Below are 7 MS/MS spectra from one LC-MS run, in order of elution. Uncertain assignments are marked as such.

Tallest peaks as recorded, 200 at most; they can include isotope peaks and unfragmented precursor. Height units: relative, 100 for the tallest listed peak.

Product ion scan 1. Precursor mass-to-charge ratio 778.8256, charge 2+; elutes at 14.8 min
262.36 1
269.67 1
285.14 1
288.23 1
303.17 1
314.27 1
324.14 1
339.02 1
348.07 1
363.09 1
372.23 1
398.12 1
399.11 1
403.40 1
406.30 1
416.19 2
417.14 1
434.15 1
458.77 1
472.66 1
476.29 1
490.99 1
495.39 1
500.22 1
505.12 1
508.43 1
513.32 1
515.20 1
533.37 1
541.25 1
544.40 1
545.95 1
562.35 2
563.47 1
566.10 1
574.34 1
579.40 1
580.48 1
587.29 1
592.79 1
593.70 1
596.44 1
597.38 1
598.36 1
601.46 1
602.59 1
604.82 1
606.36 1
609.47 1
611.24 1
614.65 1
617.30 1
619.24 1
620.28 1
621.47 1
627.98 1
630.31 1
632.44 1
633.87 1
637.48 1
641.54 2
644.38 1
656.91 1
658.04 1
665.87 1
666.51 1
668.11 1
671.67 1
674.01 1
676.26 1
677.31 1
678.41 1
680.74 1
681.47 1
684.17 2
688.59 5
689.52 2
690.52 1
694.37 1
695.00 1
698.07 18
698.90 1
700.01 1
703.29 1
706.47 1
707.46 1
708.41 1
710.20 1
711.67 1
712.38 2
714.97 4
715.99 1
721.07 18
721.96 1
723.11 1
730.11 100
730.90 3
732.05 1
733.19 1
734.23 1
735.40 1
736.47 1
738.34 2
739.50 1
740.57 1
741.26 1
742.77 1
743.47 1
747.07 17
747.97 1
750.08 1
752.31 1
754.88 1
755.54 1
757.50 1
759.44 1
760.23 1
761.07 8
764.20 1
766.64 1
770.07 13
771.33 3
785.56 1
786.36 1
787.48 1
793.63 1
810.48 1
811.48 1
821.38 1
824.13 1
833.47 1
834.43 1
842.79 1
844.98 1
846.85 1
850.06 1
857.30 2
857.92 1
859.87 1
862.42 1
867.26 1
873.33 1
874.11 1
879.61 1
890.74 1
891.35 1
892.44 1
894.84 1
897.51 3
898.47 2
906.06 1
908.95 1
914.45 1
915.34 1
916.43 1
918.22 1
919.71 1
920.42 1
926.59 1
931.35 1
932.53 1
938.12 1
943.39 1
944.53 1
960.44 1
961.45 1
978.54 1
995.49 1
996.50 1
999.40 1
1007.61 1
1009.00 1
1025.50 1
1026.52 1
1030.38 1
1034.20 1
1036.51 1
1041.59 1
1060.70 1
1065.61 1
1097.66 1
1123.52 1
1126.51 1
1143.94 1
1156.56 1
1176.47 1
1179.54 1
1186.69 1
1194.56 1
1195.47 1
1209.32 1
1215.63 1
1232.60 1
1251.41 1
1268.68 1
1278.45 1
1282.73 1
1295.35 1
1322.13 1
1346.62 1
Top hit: AGFGTKGS[+79.9663]SSSM[+15.9949]TSR
Reliability: 65%
Also possible: AGFGTKGSS[+79.9663]SSM[+15.9949]TSR, probability 25%; AGFGTKGSSS[+79.9663]SM[+15.9949]TSR, probability 5%
Interpreted peaks (first sequence): 684.17 is y6 | 771.33 is y7 | 641.54 is y12²⁺ | 714.97 is y13²⁺ | 562.35 is b6 | 897.51 is y9-H3PO4 | 688.59 is b8-H3PO4 | 730.11 is prec-H3PO4²⁺ | 770.07 is prec-H2O²⁺ | 563.47 is b6 M+1 | 689.52 is b8-H3PO4 M+1 | 898.47 is y9-H3PO4 M+1

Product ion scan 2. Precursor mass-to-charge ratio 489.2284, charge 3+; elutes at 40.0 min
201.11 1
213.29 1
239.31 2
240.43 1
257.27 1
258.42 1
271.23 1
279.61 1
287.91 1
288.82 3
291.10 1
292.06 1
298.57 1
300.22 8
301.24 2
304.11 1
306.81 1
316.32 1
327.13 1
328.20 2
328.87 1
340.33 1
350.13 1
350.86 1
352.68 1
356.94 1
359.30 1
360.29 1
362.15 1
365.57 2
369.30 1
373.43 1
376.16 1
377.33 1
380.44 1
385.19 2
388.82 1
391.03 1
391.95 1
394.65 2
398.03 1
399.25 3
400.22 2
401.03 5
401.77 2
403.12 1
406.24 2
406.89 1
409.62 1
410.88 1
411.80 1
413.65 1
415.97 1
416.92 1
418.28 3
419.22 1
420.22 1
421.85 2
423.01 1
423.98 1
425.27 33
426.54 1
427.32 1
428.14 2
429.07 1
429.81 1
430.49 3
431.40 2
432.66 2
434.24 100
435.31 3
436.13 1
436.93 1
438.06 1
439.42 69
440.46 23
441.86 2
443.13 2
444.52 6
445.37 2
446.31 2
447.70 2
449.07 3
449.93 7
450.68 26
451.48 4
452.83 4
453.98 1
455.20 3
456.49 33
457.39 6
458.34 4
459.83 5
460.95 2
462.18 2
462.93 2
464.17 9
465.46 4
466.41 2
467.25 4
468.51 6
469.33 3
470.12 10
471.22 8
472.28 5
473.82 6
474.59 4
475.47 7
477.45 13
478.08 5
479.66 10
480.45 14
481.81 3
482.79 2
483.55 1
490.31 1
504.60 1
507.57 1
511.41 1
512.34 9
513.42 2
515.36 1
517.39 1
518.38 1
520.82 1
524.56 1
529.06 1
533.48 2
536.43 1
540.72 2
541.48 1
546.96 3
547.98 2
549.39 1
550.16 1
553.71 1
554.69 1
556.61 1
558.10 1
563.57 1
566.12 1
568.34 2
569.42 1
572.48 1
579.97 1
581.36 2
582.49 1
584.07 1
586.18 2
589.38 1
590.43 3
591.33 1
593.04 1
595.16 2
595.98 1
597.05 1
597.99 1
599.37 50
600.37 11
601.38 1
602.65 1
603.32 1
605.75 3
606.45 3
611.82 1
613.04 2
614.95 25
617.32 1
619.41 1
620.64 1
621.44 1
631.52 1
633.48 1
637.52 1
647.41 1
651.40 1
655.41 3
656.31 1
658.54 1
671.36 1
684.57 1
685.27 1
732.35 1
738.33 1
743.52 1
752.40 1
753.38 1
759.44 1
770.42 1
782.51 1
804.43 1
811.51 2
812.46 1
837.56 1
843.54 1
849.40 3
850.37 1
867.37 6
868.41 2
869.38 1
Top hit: RLEISPDSS[+79.9663]PER
Reliability: 85%
Also possible: RLEISPDS[+79.9663]SPER, probability 15%
Elemental formula: C57H97N18O25P
Interpreted peaks (first sequence): 867.37 is y7 | 434.24 is y7²⁺ | 399.25 is b3 | 512.34 is b4 | 599.37 is b5 | 300.22 is b5²⁺ | 449.93 is b8²⁺ | 470.12 is y4-H3PO4 | 425.27 is y7-H2O²⁺ | 606.45 is y11-H3PO4²⁺ | 456.49 is prec-H3PO4³⁺ | 513.42 is b4 M+1 | 600.37 is b5 M+1 | 868.41 is y7 M+1

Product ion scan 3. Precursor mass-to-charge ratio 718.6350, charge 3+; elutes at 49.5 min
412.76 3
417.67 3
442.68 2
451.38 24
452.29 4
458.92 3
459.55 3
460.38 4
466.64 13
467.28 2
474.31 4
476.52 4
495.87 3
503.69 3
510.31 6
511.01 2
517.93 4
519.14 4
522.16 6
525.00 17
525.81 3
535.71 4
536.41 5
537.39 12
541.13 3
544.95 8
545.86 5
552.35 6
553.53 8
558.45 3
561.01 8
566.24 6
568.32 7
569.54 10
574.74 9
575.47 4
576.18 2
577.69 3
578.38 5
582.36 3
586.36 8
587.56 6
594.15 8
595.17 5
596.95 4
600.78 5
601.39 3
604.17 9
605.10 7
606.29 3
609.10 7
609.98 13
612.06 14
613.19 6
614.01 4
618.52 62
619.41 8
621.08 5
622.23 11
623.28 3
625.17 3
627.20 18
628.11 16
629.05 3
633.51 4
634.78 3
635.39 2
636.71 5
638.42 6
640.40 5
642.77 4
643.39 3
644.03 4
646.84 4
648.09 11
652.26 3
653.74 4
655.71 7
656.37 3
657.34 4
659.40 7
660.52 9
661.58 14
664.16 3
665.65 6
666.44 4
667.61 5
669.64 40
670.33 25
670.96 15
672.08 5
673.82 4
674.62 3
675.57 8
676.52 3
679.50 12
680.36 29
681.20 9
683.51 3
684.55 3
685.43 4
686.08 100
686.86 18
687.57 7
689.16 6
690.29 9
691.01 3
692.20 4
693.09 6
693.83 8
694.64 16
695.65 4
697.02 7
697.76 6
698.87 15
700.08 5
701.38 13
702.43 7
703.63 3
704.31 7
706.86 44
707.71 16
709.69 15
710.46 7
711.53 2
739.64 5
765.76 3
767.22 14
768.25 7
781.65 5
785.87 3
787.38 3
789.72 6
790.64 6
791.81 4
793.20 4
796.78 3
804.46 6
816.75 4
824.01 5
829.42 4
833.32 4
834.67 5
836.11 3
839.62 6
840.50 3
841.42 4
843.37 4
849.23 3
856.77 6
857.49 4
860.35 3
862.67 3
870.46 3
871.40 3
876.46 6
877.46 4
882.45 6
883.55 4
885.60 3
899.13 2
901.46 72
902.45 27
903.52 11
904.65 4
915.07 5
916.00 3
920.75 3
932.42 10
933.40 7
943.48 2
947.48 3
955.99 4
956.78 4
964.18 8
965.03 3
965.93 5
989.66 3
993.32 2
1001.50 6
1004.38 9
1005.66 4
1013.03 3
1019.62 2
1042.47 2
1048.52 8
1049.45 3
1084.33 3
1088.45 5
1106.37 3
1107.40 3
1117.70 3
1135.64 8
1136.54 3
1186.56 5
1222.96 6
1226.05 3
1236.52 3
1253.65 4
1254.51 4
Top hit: SHS[+79.9663]TEPNVSSFPNDPSPM[+15.9949]K
Reliability: 50%
Also possible: S[+79.9663]HSTEPNVSSFPNDPSPM[+15.9949]K, probability 40%; SHST[+79.9663]EPNVSSFPNDPSPM[+15.9949]K, probability 10%
Interpreted peaks (first sequence): 690.29 is y6 | 901.46 is y8 | 451.38 is y8²⁺ | 1048.52 is y9 | 525.00 is y9²⁺ | 612.06 is y11²⁺ | 661.58 is y12²⁺ | 767.22 is y14²⁺ | 622.23 is b5 | 932.42 is b8 | 466.64 is b8²⁺ | 1106.37 is b10 | 1004.38 is b18²⁺ | 604.17 is b5-H2O | 544.95 is b10-H2O²⁺ | 618.52 is b11-H2O²⁺ | 627.20 is b11²⁺ or b12-H3PO4²⁺ | 686.08 is prec-H3PO4³⁺ | 623.28 is b5 M+1 | 902.45 is y8 M+1 | 933.40 is b8 M+1 | 1049.45 is y9 M+1

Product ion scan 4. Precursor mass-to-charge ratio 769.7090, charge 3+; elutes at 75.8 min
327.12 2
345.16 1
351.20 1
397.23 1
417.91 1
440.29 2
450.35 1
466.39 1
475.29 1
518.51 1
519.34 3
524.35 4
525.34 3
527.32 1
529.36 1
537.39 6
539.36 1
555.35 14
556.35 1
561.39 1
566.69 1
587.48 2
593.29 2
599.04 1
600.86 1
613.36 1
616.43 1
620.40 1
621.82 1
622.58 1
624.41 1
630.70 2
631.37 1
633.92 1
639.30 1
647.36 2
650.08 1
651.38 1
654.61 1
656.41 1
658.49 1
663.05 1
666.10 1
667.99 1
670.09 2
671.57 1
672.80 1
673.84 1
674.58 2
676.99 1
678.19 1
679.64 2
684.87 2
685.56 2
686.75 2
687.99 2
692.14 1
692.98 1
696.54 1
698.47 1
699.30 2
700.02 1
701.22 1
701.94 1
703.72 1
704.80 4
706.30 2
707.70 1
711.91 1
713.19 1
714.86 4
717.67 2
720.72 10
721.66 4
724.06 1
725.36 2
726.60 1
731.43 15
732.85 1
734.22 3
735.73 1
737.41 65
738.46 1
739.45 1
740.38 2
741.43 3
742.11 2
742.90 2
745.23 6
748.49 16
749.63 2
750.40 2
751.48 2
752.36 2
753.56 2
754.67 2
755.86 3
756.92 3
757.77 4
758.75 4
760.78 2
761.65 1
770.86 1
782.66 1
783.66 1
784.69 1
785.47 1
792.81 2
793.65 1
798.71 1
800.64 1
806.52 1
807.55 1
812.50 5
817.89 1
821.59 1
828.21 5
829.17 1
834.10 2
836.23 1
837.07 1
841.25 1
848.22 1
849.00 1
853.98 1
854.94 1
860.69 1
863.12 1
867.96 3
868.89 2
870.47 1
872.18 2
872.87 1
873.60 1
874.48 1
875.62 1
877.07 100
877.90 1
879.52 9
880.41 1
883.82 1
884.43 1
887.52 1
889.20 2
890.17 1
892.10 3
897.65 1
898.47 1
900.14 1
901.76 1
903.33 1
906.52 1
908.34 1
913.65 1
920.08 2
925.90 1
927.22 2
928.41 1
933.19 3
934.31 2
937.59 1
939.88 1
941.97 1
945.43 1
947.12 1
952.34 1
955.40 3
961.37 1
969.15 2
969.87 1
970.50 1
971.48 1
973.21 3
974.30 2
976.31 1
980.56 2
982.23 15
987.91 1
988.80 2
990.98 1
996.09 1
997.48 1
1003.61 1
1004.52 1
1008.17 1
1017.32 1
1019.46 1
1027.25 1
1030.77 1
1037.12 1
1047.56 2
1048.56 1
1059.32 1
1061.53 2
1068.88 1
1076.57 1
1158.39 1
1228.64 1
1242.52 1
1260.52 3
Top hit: VSSAPIPC[+57.0215]PS[+79.9663]PSPAPSAVPSPPK
Reliability: 80%
Also possible: VSSAPIPC[+57.0215]PSPS[+79.9663]PAPSAVPSPPK, probability 10%
Interpreted peaks (first sequence): 879.52 is y9 | 440.29 is y9²⁺ | 1047.56 is y11 | 524.35 is y11²⁺ | 748.49 is y15²⁺ | 877.07 is y17²⁺ | 982.23 is y19²⁺ | 555.35 is b6 | 812.50 is b8 | 1260.52 is b12 | 933.19 is y19-H3PO4²⁺ | 537.39 is b6-H2O | 737.41 is prec-H3PO4³⁺ | 556.35 is b6 M+1 | 880.41 is y9 M+1 | 1048.56 is y11 M+1

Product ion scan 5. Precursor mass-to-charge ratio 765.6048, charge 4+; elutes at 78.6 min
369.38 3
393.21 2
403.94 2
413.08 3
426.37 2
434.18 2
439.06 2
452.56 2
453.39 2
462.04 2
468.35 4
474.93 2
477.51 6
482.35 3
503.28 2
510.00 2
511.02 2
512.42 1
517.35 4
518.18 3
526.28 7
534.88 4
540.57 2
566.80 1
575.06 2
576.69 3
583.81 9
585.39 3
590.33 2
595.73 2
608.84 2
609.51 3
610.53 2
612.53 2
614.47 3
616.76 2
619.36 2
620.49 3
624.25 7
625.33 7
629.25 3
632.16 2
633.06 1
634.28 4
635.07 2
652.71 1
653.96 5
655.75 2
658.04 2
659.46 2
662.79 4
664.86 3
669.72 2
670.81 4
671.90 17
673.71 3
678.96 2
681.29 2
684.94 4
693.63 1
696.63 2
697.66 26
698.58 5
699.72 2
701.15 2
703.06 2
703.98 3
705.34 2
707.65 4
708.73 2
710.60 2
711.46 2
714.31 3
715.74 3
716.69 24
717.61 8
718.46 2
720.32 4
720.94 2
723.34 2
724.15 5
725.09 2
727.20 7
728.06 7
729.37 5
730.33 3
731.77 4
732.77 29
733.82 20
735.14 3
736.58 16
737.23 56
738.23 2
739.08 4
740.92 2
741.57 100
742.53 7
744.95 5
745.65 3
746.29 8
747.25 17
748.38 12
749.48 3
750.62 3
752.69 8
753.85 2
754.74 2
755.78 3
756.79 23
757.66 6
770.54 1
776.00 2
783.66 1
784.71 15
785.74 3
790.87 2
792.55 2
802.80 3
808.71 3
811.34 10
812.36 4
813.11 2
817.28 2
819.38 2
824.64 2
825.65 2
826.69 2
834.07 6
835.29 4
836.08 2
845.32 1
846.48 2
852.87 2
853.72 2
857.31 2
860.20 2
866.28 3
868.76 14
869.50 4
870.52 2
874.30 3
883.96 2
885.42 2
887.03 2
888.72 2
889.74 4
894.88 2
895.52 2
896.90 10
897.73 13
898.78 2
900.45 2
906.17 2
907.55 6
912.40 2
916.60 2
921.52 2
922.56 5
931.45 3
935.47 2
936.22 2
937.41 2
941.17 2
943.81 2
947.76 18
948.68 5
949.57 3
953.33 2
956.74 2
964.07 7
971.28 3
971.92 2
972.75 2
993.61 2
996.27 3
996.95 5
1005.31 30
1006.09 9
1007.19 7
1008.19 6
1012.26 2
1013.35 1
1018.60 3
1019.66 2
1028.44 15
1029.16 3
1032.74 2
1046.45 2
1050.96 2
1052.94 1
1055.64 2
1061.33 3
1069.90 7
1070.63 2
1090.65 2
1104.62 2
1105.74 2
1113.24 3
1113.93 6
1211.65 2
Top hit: VRHFS[+79.9663]QSEDTGNEVFGALHEEQPLPR
Reliability: 70%
Also possible: VRHFSQS[+79.9663]EDTGNEVFGALHEEQPLPR, probability 25%
Interpreted peaks (first sequence): 482.35 is y4 | 697.66 is y12²⁺ | 747.25 is y13²⁺ | 811.34 is y14²⁺ | 868.76 is y15²⁺ | 896.90 is y16²⁺ | 947.76 is y17²⁺ | 583.81 is b9²⁺ | 1028.44 is b18²⁺ | 737.23 is b6-H3PO4 | 1005.31 is y18²⁺ or y8 | 741.57 is prec-H3PO4⁴⁺ | 738.23 is b6-H3PO4 M+1

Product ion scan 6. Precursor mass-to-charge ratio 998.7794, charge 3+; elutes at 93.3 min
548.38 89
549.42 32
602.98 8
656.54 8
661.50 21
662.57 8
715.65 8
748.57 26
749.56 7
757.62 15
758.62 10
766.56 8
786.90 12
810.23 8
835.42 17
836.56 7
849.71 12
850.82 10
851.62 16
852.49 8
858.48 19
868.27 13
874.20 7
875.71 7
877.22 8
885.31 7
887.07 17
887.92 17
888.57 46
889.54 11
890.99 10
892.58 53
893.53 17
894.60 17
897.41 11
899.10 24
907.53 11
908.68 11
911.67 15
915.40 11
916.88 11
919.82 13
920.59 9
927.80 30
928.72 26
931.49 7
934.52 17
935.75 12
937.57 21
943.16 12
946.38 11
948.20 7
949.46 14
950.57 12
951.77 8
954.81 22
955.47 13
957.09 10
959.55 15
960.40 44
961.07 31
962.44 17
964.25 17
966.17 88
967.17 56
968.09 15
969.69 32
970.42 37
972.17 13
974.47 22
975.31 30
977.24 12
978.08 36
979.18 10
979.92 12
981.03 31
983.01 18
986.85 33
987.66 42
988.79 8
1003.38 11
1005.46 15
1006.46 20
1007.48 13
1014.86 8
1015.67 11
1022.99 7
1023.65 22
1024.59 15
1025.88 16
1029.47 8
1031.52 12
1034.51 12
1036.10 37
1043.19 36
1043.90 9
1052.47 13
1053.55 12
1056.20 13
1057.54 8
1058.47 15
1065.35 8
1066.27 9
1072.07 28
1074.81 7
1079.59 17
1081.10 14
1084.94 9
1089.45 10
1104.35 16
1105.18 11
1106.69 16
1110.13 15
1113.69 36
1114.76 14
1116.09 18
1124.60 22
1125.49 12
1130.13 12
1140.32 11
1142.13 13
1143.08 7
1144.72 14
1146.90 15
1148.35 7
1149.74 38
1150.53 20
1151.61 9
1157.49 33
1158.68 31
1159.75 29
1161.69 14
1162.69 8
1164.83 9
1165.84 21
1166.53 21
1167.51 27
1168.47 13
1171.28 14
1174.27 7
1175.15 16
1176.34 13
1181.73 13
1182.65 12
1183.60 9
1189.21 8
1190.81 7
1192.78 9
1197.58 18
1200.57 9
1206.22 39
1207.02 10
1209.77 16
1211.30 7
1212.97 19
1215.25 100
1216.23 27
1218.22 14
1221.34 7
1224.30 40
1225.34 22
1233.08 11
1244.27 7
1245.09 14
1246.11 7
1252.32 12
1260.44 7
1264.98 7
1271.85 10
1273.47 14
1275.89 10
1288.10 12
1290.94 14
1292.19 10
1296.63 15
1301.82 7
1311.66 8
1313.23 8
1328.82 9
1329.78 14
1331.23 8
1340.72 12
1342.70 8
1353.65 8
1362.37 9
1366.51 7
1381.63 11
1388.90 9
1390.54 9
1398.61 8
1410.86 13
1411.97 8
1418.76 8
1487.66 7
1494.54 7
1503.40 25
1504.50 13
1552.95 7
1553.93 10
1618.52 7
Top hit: S[+79.9663]LDSAETYSQHAQSLDGTMGSSIPLYR
Reliability: 40%
Also possible: SLDS[+79.9663]AETYSQHAQSLDGTMGSSIPLYR, probability 35%; SLDSAET[+79.9663]YSQHAQSLDGTMGSSIPLYR, probability 10%
Interpreted peaks (first sequence): 548.38 is y4 | 661.50 is y5 | 748.57 is y6 | 835.42 is y7 | 892.58 is y8 | 1023.65 is y9 | 1124.60 is y10 | 1181.73 is y11 | 1296.63 is y12 | 981.03 is y18²⁺ | 1221.34 is y22²⁺ | 1034.51 is b9 | 907.53 is b16²⁺ | 986.85 is b18²⁺ | 1167.51 is b22²⁺ | 1224.30 is b23²⁺ | 1410.86 is b26²⁺ | 1487.66 is b14-H3PO4 | 966.17 is prec-H3PO4³⁺ | 549.42 is y4 M+1 | 662.57 is y5 M+1 | 749.56 is y6 M+1 | 836.56 is y7 M+1 | 893.53 is y8 M+1 | 1125.49 is y10 M+1 | 1182.65 is y11 M+1

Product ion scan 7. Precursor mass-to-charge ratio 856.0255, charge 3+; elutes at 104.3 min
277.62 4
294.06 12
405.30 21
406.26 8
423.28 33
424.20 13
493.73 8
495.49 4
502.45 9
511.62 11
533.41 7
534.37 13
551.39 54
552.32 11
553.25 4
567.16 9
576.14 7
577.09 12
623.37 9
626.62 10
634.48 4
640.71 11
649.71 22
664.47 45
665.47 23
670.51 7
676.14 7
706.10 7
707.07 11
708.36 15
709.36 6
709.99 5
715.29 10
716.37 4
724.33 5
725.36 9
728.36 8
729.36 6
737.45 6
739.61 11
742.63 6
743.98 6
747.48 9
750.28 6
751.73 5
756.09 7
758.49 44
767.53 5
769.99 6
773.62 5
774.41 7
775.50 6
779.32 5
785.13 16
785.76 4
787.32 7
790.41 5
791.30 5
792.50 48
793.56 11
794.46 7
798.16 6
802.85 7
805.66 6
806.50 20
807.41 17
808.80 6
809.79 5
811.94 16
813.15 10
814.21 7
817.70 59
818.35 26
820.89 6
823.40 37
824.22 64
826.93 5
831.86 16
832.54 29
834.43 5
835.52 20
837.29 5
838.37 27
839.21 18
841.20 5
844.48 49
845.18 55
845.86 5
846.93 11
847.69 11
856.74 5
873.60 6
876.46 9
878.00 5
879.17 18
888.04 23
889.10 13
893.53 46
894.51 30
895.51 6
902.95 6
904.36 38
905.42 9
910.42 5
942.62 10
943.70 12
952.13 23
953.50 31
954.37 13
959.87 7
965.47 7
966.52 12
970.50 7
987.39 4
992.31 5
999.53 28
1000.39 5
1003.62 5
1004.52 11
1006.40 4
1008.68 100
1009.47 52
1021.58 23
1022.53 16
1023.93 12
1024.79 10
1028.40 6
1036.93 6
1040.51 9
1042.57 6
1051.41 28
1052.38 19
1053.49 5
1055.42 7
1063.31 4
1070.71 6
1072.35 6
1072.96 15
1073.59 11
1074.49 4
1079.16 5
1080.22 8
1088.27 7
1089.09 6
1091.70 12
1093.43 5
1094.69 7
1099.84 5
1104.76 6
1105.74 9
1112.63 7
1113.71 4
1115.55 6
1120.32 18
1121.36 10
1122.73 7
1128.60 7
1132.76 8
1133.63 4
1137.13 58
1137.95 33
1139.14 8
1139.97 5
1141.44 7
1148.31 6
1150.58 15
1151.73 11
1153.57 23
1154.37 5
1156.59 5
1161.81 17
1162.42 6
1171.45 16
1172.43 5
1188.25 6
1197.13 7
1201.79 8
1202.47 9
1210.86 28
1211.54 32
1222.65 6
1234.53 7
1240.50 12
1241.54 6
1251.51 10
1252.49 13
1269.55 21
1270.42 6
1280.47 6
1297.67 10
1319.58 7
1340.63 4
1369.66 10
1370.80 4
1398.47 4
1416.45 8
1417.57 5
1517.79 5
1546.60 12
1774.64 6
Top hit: IEGGS[+79.9663]S[+79.9663]NVFSMFEQTQIQEFK
Reliability: 98%
Elemental formula: C106H162N26O42P2S
Interpreted peaks: 423.28 is y3 | 551.39 is y4 | 664.47 is y5 | 792.50 is y6 | 893.53 is y7 | 1021.58 is y8 | 1150.58 is y9 | 1297.67 is y10 | 649.71 is y10²⁺ | 758.49 is y12²⁺ | 831.86 is y13²⁺ | 1105.74 is y17²⁺ | 904.36 is b8 | 1051.41 is b9 | 1269.55 is b11 | 1416.45 is b12 | 1774.64 is b15 | 888.04 is b15²⁺ | 952.13 is b16²⁺ | 1008.68 is b17²⁺ | 1137.13 is b19²⁺ | 1210.86 is b20²⁺ | 405.30 is y3-H2O | 876.46 is y7-NH3 | 1003.62 is y8-H2O | 1004.52 is y8-NH3 | 953.50 is b9-H3PO4 | 1040.51 is b10-H3PO4 | 1251.51 is b11-H2O | 724.33 is b13-H3PO4²⁺ | 902.95 is b16-H3PO4²⁺ | 999.53 is b17-H2O²⁺ | 1161.81 is b20-H3PO4²⁺ | 823.40 is prec-H3PO4³⁺ | 424.20 is y3 M+1 | 552.32 is y4 M+1 | 665.47 is y5 M+1 | 793.56 is y6 M+1 | 894.51 is y7 M+1 | 905.42 is b8 M+1 | 954.37 is b9-H3PO4 M+1 | 1022.53 is y8 M+1 | 1052.38 is b9 M+1 | 1151.73 is y9 M+1 | 1270.42 is b11 M+1 | 1417.57 is b12 M+1

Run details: Sample organism: Mus musculus. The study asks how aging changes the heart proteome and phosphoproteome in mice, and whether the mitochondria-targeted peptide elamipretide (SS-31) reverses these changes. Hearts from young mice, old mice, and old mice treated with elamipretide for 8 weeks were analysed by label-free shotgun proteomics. Experimental condition: material: heart; extract: phosphopeptide enrichment (Fe-IMAC); method: LTQ Orbitrap Velos, CID ion trap MS/MS. Peptides were generated by digestion with trypsin. Precursor fragmentation: CID. Expect fragment mass errors of up to 0.5 m/z.